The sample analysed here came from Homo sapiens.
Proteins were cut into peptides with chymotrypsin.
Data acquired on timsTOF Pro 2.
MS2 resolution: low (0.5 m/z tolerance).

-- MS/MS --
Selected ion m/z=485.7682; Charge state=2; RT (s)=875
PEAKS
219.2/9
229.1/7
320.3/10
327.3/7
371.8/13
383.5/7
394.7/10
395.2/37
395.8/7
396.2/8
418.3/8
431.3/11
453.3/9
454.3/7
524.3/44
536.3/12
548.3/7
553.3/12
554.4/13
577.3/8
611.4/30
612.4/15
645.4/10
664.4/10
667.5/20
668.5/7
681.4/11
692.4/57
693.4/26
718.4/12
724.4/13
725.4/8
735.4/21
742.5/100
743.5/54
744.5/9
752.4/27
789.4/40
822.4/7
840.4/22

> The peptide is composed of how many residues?
Peptide length = 9 residues.

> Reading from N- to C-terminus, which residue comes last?
L/I (leucine or isoleucine).

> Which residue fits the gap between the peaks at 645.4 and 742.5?
Observed difference: 97.1. Matching residue: proline (P). Residue mass: 97.1.

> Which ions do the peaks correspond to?
742.5 [y7], 743.5 [y7 isotope], 752.4 [b7], 735.4 [b7-17], 724.4 [y7-18 or a7], 371.8 [y7^2], 536.3 [b5-17], 553.3 [b5], 681.4 [b6], 664.4 [b6-17], 645.4 [y6], 219.2 [y2], 418.3 [y4], 822.4 [b8-17], 229.1 [b2]

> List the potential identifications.
NNPKVQASL, probability 0.99

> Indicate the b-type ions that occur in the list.
b2, b5, b6 and b7.

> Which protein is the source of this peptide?
Transcription factor BTF3 (BTF3, P20290), residues 119 to 127 (shared; other genes: 1).